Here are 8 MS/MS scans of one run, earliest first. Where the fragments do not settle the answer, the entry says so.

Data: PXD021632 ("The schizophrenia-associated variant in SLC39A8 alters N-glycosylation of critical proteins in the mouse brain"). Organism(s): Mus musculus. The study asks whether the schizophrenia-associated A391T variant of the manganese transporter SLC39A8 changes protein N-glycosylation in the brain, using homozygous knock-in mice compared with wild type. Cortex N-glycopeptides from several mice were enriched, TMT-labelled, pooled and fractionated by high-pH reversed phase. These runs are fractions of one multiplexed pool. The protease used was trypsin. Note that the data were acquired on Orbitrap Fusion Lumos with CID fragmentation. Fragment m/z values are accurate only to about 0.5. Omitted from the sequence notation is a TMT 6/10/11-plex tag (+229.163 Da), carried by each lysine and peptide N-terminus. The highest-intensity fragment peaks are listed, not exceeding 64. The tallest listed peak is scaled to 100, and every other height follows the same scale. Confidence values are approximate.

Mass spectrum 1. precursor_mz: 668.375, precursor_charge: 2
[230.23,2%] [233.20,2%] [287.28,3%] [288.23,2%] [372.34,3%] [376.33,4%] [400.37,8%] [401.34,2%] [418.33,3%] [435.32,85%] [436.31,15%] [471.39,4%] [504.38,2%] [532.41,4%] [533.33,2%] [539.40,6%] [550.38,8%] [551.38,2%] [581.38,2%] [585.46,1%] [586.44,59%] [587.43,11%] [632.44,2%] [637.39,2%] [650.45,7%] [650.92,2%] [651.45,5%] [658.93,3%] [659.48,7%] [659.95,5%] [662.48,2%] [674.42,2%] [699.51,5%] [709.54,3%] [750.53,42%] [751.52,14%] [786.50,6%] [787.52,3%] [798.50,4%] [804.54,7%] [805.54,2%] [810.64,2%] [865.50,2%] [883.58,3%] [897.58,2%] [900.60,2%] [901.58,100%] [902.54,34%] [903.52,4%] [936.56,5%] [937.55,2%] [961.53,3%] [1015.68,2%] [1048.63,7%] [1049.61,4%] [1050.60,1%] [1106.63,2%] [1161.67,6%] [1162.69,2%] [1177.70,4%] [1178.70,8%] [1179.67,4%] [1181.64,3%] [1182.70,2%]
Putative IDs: {"GIAN[Deamidated]LSN[Deamidated]FIR": "99%"}
Modified residues: deamidation on N4 and deamidation on N7 | Cleavages seen: 9 of 9
Ion assignments:
| m/z | ion |
|---|---|
| 287.28 | b1+ |
| 372.34 | a2+ |
| 400.37 | b2+ |
| 401.34 | b2+ isotope |
| 418.33 | y3-NH3+ |
| 435.32 | y3+ |
| 436.31 | y3+ isotope |
| 471.39 | b3+ |
| 532.41 | y4-H2O+ |
| 550.38 | y4+ |
| 551.38 | y4+ isotope |
| 586.44 | b4+ |
| 587.43 | b4+ isotope |
| 637.39 | y5+ |
| 659.48 | p-H2O++ |
| 699.51 | b5+ |
| 750.53 | y6+ |
| 751.52 | y6+ isotope |
| 786.50 | b6+ |
| 787.52 | b6+ isotope |
| 865.50 | y7+ |
| 883.58 | b7-H2O+ |
| 901.58 | b7+ |
| 902.54 | b7+ isotope |
| 936.56 | y8+ |
| 937.55 | y8+ isotope |
| 1048.63 | b8+ |
| 1161.67 | b9+ |
| 1162.69 | b9+ isotope |

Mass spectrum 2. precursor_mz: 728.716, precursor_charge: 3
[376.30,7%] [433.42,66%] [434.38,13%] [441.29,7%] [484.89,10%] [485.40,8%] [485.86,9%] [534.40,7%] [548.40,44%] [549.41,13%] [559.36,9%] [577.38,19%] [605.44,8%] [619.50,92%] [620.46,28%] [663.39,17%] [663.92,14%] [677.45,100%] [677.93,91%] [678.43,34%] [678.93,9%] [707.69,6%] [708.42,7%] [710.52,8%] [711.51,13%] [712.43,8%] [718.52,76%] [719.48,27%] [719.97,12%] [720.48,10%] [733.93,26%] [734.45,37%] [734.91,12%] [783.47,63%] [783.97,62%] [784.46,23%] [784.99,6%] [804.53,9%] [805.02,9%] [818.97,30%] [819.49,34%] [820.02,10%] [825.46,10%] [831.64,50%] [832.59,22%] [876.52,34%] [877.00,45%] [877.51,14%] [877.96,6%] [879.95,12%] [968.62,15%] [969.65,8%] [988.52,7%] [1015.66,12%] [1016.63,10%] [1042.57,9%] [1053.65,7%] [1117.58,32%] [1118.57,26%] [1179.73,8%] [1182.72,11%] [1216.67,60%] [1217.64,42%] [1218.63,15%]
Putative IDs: {"TMN[Deamidated]FTYEVHLVADGK": "95%"}
Modified residues: deamidation on N3 | Cleavages seen: 11 of 14 | Protein match: Glutamate receptor ionotropic, NMDA 1 (Grin1, P35438)
Ion assignments:
| m/z | ion |
|---|---|
| 376.30 | y1+ |
| 433.42 | y2+ |
| 484.89 | y7++ |
| 534.40 | y8++ |
| 548.40 | y3+ |
| 559.36 | b3-H2O+ or b7++ |
| 577.38 | b3+ |
| 619.50 | y4+ |
| 620.46 | y4+ isotope |
| 677.45 | b9++ |
| 718.52 | y5+ |
| 719.48 | y5+ isotope |
| 733.93 | b10++ |
| 783.47 | b11++ |
| 804.53 | y12++ |
| 818.97 | b12++ |
| 825.46 | b5+ |
| 831.64 | y6+ |
| 832.59 | y6+ isotope |
| 876.52 | b13++ |
| 968.62 | y7+ |
| 969.65 | y7+ isotope |
| 988.52 | b6+ |
| 1117.58 | b7+ |
| 1118.57 | b7+ isotope |
| 1179.73 | y9-NH3+ |
| 1216.67 | b8+ |
| 1217.64 | b8+ isotope |

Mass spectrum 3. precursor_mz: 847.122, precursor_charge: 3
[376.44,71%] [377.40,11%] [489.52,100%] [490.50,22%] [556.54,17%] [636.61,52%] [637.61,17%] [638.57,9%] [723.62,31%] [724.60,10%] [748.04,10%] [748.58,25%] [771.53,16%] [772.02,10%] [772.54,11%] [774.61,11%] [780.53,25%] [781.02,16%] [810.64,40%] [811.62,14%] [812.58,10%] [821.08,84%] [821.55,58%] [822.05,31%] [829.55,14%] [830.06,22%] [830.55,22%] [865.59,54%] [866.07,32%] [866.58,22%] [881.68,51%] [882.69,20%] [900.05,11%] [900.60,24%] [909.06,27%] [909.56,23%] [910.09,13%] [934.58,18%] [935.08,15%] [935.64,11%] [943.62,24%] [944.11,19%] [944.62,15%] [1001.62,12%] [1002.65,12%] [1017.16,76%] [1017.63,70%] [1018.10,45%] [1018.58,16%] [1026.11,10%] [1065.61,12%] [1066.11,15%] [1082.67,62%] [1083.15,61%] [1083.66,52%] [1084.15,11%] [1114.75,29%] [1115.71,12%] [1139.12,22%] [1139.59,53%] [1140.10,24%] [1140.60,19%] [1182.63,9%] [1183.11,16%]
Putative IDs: {"NVITN[Deamidated]QTLNN[Deamidated]DTVASSFLK": "20%", "NVITN[Deamidated]QTLN[Deamidated]NDTVASSFLK": "20%", "NVITNQ[Deamidated]TLNN[Deamidated]DTVASSFLK": "15%", "NVITNQ[Deamidated]TLN[Deamidated]NDTVASSFLK": "10%", "something else": "35%"}
The site of the modification is ambiguous.
Ion assignments (first sequence):
| m/z | ion |
|---|---|
| 376.44 | y1+ |
| 377.40 | y1+ isotope |
| 489.52 | y2+ |
| 490.50 | y2+ isotope |
| 556.54 | b3+ |
| 636.61 | y3+ |
| 637.61 | y3+ isotope |
| 723.62 | y4+ |
| 724.60 | y4+ isotope |
| 771.53 | b12-H2O++ |
| 780.53 | b12++ |
| 810.64 | y5+ |
| 811.62 | y5+ isotope |
| 830.06 | b13++ |
| 865.59 | b14++ |
| 881.68 | y6+ |
| 882.69 | y6+ isotope |
| 900.05 | b15-H2O++ |
| 900.60 | b6+ |
| 909.06 | b15++ |
| 943.62 | b16-H2O++ |
| 1001.62 | b7+ |
| 1017.16 | b17-H2O++ |
| 1026.11 | b17++ |
| 1082.67 | b18++ |
| 1114.75 | b8+ |
| 1115.71 | b8+ isotope |

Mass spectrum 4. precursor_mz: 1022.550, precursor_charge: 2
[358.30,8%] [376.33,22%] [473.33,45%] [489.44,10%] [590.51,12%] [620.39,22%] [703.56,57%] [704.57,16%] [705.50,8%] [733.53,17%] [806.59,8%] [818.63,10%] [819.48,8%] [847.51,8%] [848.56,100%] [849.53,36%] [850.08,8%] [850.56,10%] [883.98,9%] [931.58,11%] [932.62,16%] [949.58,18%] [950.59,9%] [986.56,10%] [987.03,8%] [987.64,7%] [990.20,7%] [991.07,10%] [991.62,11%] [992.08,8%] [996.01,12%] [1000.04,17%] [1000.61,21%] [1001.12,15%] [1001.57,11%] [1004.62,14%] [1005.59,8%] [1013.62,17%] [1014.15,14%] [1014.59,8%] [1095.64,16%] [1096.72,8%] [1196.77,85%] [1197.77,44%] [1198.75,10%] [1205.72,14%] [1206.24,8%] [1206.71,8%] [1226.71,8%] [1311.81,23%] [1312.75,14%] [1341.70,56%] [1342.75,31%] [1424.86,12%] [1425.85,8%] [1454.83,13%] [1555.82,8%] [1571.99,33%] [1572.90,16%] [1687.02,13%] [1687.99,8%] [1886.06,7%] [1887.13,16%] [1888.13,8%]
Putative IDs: {"QDFLDTYNN[Deamidated]LTLK": "99%"}
Modified residues: deamidation on N9 | Cleavages seen: 12 of 12 | Protein match: UDP-GalNAc:beta-1,3-N-acetylgalactosaminyltransferase 1 (B3galnt1, Q920V1)
Ion assignments:
| m/z | ion |
|---|---|
| 376.33 | y1+ |
| 473.33 | b2+ |
| 489.44 | y2+ |
| 590.51 | y3+ |
| 620.39 | b3+ |
| 703.56 | y4+ |
| 704.57 | y4+ isotope |
| 733.53 | b4+ |
| 818.63 | y5+ |
| 848.56 | b5+ |
| 849.53 | b5+ isotope |
| 931.58 | b6-H2O+ |
| 932.62 | y6+ |
| 949.58 | b6+ |
| 950.59 | b6+ isotope |
| 1013.62 | p-H2O++ |
| 1095.64 | y7+ or b7-NH3+ |
| 1196.77 | y8+ |
| 1197.77 | y8+ isotope |
| 1226.71 | b8+ |
| 1311.81 | y9+ |
| 1312.75 | y9+ isotope |
| 1341.70 | b9+ |
| 1342.75 | b9+ isotope |
| 1424.86 | y10+ |
| 1425.85 | y10+ isotope |
| 1454.83 | b10+ |
| 1555.82 | b11+ |
| 1571.99 | y11+ |
| 1572.90 | y11+ isotope |
| 1687.02 | y12+ |
| 1687.99 | y12+ isotope |

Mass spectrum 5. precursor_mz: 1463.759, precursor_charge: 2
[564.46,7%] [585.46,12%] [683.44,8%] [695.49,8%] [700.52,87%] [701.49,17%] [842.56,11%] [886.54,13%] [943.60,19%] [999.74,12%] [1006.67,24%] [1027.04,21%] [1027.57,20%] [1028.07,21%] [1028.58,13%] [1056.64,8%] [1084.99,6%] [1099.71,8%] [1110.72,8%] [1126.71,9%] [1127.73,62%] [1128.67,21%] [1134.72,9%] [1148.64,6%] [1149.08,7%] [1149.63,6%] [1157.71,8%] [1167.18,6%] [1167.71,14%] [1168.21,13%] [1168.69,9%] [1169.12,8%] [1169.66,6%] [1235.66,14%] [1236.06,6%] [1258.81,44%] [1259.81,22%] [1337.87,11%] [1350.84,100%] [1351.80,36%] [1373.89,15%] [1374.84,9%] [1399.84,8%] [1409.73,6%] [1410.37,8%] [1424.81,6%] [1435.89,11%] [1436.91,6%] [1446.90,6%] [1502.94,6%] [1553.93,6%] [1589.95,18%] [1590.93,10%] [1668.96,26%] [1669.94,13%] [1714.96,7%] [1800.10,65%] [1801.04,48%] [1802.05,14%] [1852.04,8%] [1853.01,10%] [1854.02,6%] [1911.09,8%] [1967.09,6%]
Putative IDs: {"QLNN[Deamidated]GELQPLSEN[Deamidated]TTLTFMSTK": "95%"}
Modified residues: deamidation on N4 and deamidation on N13 | Cleavages seen: 15 of 21 | Protein match: Vascular cell adhesion protein 1 (Vcam1, P29533)
Ion assignments:
| m/z | ion |
|---|---|
| 564.46 | y3+ |
| 585.46 | b3+ |
| 683.44 | b4-NH3+ |
| 695.49 | y4+ |
| 700.52 | b4+ |
| 701.49 | b4+ isotope |
| 842.56 | y5+ |
| 886.54 | b6+ |
| 943.60 | y6+ |
| 999.74 | b7+ |
| 1056.64 | y7+ |
| 1099.71 | a8+ |
| 1110.72 | b8-NH3+ |
| 1127.73 | b8+ |
| 1128.67 | b8+ isotope |
| 1157.71 | y8+ |
| 1258.81 | y9+ |
| 1259.81 | y9+ isotope |
| 1337.87 | b10+ |
| 1373.89 | y10+ |
| 1374.84 | y10+ isotope |
| 1424.81 | b11+ |
| 1502.94 | y11+ |
| 1553.93 | b12+ |
| 1589.95 | y12+ |
| 1590.93 | y12+ isotope |
| 1668.96 | b13+ |
| 1669.94 | b13+ isotope |
| 1800.10 | y14+ |
| 1801.04 | y14+ isotope |
| 1853.01 | b15-H2O+ |
| 1911.09 | y15-NH3+ |
| 1967.09 | b16-NH3+ |

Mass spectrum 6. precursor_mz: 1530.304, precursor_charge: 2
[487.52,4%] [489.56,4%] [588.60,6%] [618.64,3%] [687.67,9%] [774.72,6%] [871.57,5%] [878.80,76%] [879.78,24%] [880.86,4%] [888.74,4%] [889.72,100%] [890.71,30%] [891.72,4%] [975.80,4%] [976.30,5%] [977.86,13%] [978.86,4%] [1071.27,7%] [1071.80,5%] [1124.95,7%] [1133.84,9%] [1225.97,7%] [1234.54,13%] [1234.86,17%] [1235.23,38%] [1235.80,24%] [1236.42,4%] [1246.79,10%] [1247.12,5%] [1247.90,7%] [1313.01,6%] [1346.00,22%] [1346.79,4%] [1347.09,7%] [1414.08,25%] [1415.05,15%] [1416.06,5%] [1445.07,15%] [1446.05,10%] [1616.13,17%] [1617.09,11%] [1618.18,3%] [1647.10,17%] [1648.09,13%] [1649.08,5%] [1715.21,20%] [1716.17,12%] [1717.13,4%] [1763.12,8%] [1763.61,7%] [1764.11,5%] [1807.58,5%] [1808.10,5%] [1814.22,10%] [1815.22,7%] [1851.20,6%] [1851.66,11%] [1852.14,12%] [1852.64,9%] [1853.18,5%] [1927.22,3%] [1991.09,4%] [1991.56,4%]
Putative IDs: {"EQTVSDPFLVVSN[Deamidated]TSTFVPYEIK": "98%"}
Modified residues: deamidation on N13 | Cleavages seen: 17 of 22 | Protein match: Neural cell adhesion molecule L1 (L1cam, Q6PGJ3)
Ion assignments:
| m/z | ion |
|---|---|
| 487.52 | b2+ |
| 489.56 | y2+ |
| 588.60 | b3+ |
| 618.64 | y3+ |
| 687.67 | b4+ |
| 774.72 | b5+ |
| 871.57 | b6-H2O+ |
| 878.80 | y5+ |
| 879.78 | y5+ isotope |
| 889.72 | b6+ |
| 890.71 | b6+ isotope |
| 977.86 | y6+ |
| 978.86 | y6+ isotope |
| 1124.95 | y7+ |
| 1133.84 | b8+ |
| 1225.97 | y8+ |
| 1246.79 | b9+ |
| 1313.01 | y9+ |
| 1346.00 | b10+ |
| 1414.08 | y10+ |
| 1415.05 | y10+ isotope |
| 1445.07 | b11+ |
| 1446.05 | b11+ isotope |
| 1616.13 | y12+ |
| 1617.09 | y12+ isotope |
| 1647.10 | b13+ |
| 1648.09 | b13+ isotope |
| 1715.21 | y13+ |
| 1716.17 | y13+ isotope |
| 1814.22 | y14+ |
| 1815.22 | y14+ isotope |
| 1927.22 | y15+ |

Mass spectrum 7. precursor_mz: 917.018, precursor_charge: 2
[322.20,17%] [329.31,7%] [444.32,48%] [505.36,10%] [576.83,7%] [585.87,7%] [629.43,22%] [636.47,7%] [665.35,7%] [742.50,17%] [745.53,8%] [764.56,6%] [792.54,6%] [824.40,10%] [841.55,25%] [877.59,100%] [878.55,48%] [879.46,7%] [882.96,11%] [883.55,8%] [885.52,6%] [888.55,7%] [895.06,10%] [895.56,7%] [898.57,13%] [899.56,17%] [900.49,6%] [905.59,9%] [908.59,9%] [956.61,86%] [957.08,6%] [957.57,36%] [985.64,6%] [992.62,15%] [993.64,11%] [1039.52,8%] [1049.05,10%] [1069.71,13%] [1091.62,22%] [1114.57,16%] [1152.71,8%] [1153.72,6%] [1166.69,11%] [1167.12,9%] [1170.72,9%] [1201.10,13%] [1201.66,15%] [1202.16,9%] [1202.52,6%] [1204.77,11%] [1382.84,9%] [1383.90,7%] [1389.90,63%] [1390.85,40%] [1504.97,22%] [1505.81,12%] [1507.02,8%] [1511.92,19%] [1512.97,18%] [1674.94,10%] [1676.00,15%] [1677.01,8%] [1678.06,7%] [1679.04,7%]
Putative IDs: {"VDGQLVN[Deamidated]LTLVEFR": "99%"}
Modified residues: deamidation on N7 | Cleavages seen: 10 of 13 | Protein match: Contactin-associated protein 1 (Cntnap1, O54991)
Ion assignments:
| m/z | ion |
|---|---|
| 322.20 | y2+ |
| 329.31 | b1+ |
| 444.32 | b2+ |
| 629.43 | b4+ |
| 742.50 | b5+ |
| 764.56 | y6+ |
| 824.40 | b6-NH3+ |
| 841.55 | b6+ |
| 877.59 | y7+ |
| 878.55 | y7+ isotope |
| 956.61 | b7+ |
| 992.62 | y8+ |
| 993.64 | y8+ isotope |
| 1069.71 | b8+ |
| 1091.62 | y9+ |
| 1152.71 | b9-H2O+ |
| 1170.72 | b9+ |
| 1204.77 | y10+ |
| 1382.84 | b11+ |
| 1383.90 | b11+ isotope |
| 1389.90 | y12+ |
| 1390.85 | y12+ isotope |
| 1504.97 | y13+ |
| 1505.81 | y13+ isotope |
| 1511.92 | b12+ |
| 1512.97 | b12+ isotope |

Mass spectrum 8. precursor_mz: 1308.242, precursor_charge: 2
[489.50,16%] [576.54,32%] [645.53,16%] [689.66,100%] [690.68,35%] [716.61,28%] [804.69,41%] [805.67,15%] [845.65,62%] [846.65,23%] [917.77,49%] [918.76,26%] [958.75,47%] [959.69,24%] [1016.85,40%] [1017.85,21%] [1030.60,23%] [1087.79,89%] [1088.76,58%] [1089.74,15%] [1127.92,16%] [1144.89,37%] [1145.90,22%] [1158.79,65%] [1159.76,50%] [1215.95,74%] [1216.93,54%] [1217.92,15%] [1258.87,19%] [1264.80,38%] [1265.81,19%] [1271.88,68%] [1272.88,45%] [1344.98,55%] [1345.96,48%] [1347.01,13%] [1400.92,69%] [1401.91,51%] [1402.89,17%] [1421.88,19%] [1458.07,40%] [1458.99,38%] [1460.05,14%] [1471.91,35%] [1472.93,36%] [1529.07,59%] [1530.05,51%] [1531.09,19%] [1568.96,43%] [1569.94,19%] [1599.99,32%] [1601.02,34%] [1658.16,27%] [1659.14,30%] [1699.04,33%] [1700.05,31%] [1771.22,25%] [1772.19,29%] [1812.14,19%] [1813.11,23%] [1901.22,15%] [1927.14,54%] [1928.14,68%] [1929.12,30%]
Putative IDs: {"ISASGAELEALEAQVLN[Deamidated]LSLK": "99%"}
Modified residues: deamidation on N17 | Cleavages seen: 15 of 20 | Protein match: Inter alpha-trypsin inhibitor, heavy chain 4 (Itih4, A6X935)
Ion assignments:
| m/z | ion |
|---|---|
| 489.50 | y2+ |
| 576.54 | y3+ |
| 645.53 | b5+ |
| 689.66 | y4+ |
| 690.68 | y4+ isotope |
| 716.61 | b6+ |
| 804.69 | y5+ |
| 805.67 | y5+ isotope |
| 845.65 | b7+ |
| 846.65 | b7+ isotope |
| 917.77 | y6+ |
| 918.76 | y6+ isotope |
| 958.75 | b8+ |
| 959.69 | b8+ isotope |
| 1016.85 | y7+ |
| 1017.85 | y7+ isotope |
| 1087.79 | b9+ |
| 1088.76 | b9+ isotope |
| 1127.92 | y8-NH3+ |
| 1144.89 | y8+ |
| 1145.90 | y8+ isotope |
| 1158.79 | b10+ |
| 1159.76 | b10+ isotope |
| 1215.95 | y9+ |
| 1216.93 | y9+ isotope |
| 1271.88 | b11+ |
| 1272.88 | b11+ isotope |
| 1344.98 | y10+ |
| 1345.96 | y10+ isotope |
| 1400.92 | b12+ |
| 1401.91 | b12+ isotope |
| 1458.07 | y11+ |
| 1458.99 | y11+ isotope |
| 1471.91 | b13+ |
| 1472.93 | b13+ isotope |
| 1529.07 | y12+ |
| 1530.05 | y12+ isotope |
| 1599.99 | b14+ |
| 1601.02 | b14+ isotope |
| 1658.16 | y13+ |
| 1659.14 | y13+ isotope |
| 1699.04 | b15+ |
| 1700.05 | b15+ isotope |
| 1771.22 | y14+ |
| 1772.19 | y14+ isotope |
| 1812.14 | b16+ |
| 1813.11 | b16+ isotope |
| 1927.14 | b17+ |
| 1928.14 | b17+ isotope |